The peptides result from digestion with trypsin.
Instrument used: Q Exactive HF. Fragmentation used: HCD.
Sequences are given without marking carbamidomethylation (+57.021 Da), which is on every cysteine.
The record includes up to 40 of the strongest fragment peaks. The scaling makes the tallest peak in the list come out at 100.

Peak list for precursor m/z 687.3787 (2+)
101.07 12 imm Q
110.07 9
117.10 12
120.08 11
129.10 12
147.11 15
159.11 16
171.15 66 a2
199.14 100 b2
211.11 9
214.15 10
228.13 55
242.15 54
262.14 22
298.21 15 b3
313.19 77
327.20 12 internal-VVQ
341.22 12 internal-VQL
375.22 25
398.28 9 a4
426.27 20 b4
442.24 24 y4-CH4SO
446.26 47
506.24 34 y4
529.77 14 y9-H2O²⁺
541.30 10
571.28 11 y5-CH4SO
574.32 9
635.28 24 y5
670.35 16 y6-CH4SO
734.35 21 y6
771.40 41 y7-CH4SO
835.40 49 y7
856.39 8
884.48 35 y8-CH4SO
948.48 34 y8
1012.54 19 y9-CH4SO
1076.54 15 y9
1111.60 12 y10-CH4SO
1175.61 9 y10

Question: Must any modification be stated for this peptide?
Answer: Yes, the peptide bears oxidation on M10.

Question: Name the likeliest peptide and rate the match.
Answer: VVVQLTVEPM[+15.9949]SR
Conf.: almost certain

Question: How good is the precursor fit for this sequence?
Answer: Compared with the calculated m/z (687.3765), the error amounts to +3.2 ppm.